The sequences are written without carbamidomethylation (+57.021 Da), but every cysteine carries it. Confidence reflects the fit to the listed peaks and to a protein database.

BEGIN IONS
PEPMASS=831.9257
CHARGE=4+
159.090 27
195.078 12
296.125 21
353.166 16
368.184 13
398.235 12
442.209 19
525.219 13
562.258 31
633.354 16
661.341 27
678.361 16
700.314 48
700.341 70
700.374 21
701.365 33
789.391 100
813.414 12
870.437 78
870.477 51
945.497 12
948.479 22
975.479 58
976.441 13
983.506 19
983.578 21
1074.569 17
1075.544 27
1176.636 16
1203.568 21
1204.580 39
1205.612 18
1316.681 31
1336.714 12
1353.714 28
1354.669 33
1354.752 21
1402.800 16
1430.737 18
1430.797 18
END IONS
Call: REEFVQWVELLPDTQTPSWLGLPNNAER 90%
Mods: none; Calculated mass: 3323.6575 Da; Matched intensity: 46%; Backbone bonds with an ion: 11 of 27; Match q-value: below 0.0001; Protein match: Cytoplasmic dynein 1 heavy chain 1 (DYNC1H1, Q14204)
Fragment assignments:
- 789.39: b6
- 870.44: y8
- 700.34: y6
- 975.48: b7
- 562.26: b4
- 1316.68: b10
- 1353.71: y12
- 159.09: W immonium
- 661.34: b5
- 948.48: y17 2+
- 1203.57: b9
- 813.41: y7

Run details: The sample material stems from Homo sapiens. The sample: material: induced pluripotent stem cells; strain: 32R1-P32. The proteins underwent trypsin digestion. Mass spectrometer: TripleTOF 5600.